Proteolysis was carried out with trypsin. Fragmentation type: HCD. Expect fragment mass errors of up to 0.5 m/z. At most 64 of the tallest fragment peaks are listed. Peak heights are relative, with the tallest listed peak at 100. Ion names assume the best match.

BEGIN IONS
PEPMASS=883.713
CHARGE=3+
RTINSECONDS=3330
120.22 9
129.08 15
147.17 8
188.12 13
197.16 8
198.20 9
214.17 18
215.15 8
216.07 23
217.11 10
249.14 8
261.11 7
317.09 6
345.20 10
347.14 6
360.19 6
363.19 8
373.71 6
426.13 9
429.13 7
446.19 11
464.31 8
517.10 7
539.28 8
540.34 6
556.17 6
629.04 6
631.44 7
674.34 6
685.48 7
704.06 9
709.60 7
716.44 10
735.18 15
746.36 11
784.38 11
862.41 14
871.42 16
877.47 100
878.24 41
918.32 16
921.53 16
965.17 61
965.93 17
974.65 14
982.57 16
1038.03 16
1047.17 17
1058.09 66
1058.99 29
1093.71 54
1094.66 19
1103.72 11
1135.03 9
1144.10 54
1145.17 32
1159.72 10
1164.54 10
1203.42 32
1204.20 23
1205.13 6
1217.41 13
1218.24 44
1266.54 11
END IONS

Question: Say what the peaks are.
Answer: 147.17 = y1 +K, 261.11 = y2 +N, 360.19 = y3 +V, 631.44 = y5 +RD, 746.36 = y6 +D, 373.71 = y6++, 974.65 = y8 +ID, 1103.72 = y9 +E, 1266.54 = y10 +Y, 735.18 = y12++ +SD, 921.53 = y15++ +EED, 965.17 = y16++ +S, 1058.09 = y17++ +W, 1093.71 = y18++ +A, 1144.10 = y19++ +T, 1217.41 = y20++ +F, 216.07 = b2 +NT, 363.19 = b3 +F, 464.31 = b4 +T, 129.08 = y1-H2O, 1135.03 = y19-H2O++, 198.20 = b2-H2O, 345.20 = b3-H2O, 446.19 = b4-H2O, 517.10 = b5-H2O, 1164.54 = b10-NH3, 188.12 = a2, 120.22 = immonium F

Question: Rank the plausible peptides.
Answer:
#1 NTFTAWSEEDSDYEIDDRDVNK (confident, 99%)